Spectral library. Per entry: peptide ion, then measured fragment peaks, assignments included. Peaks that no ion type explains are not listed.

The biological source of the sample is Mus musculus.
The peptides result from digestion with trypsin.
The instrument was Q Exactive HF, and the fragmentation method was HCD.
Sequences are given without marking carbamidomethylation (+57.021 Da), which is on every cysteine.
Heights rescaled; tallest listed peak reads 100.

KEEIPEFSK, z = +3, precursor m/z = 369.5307
peak 120.0812 I=88.6 <immonium F>; peak 129.1025 I=100.0 <y1-18>; peak 130.0866 I=46.7 <y1-17>;
peak 147.1130 I=55.1 <y1>; peak 216.1343 I=11.1 <y2-18>; peak 234.1451 I=45.0 <y2>;
peak 240.1346 I=26.1 <b2-18>; peak 241.1184 I=8.8 <b2-17>; peak 258.1451 I=20.5 <b2>;
peak 304.1587 I=5.2 <y5^2>; peak 374.1715 I=6.2 <internal PEF>; peak 381.2135 I=28.7 <y3>;
peak 387.1877 I=27.6 <b3>; peak 472.2776 I=10.4 <a4>; peak 482.2610 I=8.9 <b4-18>;
peak 492.2460 I=24.1 <y4-18>; peak 500.2719 I=18.5 <b4>; peak 510.2563 I=16.2 <y4>;
peak 607.3096 I=16.1 <y5>
Reliability: 0.99

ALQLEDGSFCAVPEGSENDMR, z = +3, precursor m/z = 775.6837
peak 120.0812 I=34.6 <immonium F>; peak 133.0433 I=8.6 <immonium C(cam)>; peak 157.1337 I=15.6 <a2>;
peak 158.0928 I=4.6 <y1-17>; peak 175.1193 I=22.1 <y1>; peak 185.1286 I=11.2 <b2>;
peak 197.1288 I=5.0 <internal VP>; peak 199.1078 I=17.4 <internal PE-28>; peak 227.1030 I=14.2 <internal PE>;
peak 242.1501 I=11.7 <internal LQ>; peak 284.1243 I=5.1 <internal PEG>; peak 306.1596 I=63.6 <y2>;
peak 313.1870 I=16.6 <b3>; peak 426.2721 I=8.5 <b4>; peak 535.2289 I=10.0 <y4>;
peak 555.3141 I=4.8 <b5>; peak 670.3390 I=4.6 <b6>; peak 796.3833 I=6.6 <b8-18>;
peak 808.3264 I=29.6 <y7>; peak 814.3951 I=5.1 <b8>; peak 937.3682 I=15.6 <y8>;
peak 998.3986 I=4.8 <y18-17^2>; peak 1034.4224 I=100.0 <y9>
Reliability: 0.90